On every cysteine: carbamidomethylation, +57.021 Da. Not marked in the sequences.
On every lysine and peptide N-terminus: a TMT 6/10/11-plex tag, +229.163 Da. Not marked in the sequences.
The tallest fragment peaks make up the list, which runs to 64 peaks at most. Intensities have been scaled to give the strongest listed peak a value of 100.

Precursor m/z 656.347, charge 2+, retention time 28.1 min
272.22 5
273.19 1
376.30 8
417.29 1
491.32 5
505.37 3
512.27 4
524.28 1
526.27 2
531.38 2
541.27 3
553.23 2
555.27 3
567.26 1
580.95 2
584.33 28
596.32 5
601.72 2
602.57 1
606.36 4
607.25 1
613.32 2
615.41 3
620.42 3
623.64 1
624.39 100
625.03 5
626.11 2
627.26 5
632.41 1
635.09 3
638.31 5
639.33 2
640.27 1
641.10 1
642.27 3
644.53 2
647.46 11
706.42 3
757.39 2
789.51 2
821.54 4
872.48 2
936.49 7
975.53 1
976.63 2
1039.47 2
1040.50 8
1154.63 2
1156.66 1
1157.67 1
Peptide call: TM[Oxidation]LDDDK
Match probability: 0.90
PTMs: oxidation on M2
Molecular formula: C49[13C]8H96N10[15N]2O20S
Bond coverage: 3 of 6
Source protein: Claspin (CLSPN, Q9HAW4)
Measured neutral mass: 1310.679 Da
Ions assigned: 647.46 [prec-H2O(2+)]; 376.30 [y1]; 936.49 [b6]; 491.32 [y2]; 606.36 [y3]; 821.54 [b5]; 706.42 [b4]; 607.25 [y3 iso1]

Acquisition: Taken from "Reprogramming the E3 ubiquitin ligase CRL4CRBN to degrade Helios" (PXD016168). The sample was prepared from Homo sapiens. The sample: run type: fraction series; strain: Jurkat; material: cells; health: T-cell acute lymphoblastic leukemia cell line; time: 4 hours; tmt channels: vehicle (DMSO) x3, ALV1 1 µM, ALV2 1 µM; fraction: 12. Digest: trypsin. Spectra were recorded on Orbitrap Fusion Lumos using CID fragmentation. Fragments were measured at unit resolution, so match them within 0.5 m/z.